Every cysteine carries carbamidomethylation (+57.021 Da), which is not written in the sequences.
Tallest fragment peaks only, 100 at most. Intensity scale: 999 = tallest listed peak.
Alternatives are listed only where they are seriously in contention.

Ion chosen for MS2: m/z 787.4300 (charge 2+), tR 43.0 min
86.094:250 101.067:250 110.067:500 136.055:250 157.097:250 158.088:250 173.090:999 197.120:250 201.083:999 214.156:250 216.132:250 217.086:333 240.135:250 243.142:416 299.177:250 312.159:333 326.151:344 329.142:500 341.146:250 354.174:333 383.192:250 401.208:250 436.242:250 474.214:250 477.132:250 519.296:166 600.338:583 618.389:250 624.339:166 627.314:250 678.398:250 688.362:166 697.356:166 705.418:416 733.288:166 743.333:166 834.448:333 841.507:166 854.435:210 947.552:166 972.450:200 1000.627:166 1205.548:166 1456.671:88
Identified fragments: 86.094: L/I immonium, 173.090: a2, 201.083: b2, 216.132: y2-H2O, 329.142: b3, 401.208: int(ALES), 519.296: y5, 618.389: y6, 627.314: b6, 678.398: y13-H2O²⁺, 688.362: y7-NH3, 705.418: y7, 834.448: y8, 947.552: y9
Leading candidate: AEQINALESVTIASK
Assignment confidence: high
Alternatives: none in contention
Modifications: none
Chemical formula: C67H116N18O25
Cleavages seen: 7 of 14
Stretches of unproven order: A1-E2, I4-A6, T11-K15

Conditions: Enzyme: trypsin.